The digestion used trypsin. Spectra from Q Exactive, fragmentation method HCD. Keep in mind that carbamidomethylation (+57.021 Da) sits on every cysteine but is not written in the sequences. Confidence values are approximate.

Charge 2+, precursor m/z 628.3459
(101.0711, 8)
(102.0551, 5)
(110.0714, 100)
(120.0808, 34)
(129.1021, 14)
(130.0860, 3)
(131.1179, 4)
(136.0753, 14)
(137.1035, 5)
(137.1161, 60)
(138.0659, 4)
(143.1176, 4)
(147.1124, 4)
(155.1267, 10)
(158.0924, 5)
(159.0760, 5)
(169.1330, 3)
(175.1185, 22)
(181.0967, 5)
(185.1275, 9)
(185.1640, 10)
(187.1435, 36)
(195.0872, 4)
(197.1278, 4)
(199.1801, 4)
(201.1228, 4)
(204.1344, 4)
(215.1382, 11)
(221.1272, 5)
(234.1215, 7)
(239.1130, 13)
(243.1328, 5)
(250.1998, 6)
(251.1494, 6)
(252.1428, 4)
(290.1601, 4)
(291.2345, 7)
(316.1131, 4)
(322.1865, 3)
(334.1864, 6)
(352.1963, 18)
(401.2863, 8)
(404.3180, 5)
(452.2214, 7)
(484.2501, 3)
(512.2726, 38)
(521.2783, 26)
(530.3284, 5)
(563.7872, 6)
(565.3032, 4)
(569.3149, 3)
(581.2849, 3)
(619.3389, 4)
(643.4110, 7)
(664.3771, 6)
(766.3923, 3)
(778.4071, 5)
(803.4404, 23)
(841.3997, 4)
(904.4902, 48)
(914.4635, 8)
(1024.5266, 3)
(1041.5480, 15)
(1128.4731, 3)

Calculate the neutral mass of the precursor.
The m/z less the proton mass (1.00728), all multiplied by 2, is 1254.677 Da.

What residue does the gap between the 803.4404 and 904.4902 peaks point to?
Gap 101.0498: threonine (T), residue mass 101.0477.

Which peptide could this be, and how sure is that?
1. TLHTCLELLR	99%

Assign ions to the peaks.
imm(H) (110.0714); y7 (904.4902); y8-H2O^2 (512.2726); a2 (187.1435); y8^2 (521.2783); y6 (803.4404); y1 (175.1185); b3 (352.1963); y8 (1041.5480); int(HT) (239.1130); b2 (215.1382); y3 (401.2863); y5 (643.4110); b3-H2O (334.1864); int(LH) (251.1494); y4 (530.3284); y1-NH3 (158.0924); imm(E) (102.0551); int(LE) (243.1328); parent-H2O^2 (619.3389); b2-H2O (197.1278); y8-NH3 (1024.5266)

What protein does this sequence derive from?
Double-strand break repair protein MRE11 (MRE11, P49959), residues 71 to 80.

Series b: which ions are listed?
b2 and b3.

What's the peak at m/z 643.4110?
That peak, m/z 643.4110, is y5: the last 5 residues (LELLR), charge 1+.

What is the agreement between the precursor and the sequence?
Calculated m/z 628.3450 implies an error of +1.4 ppm.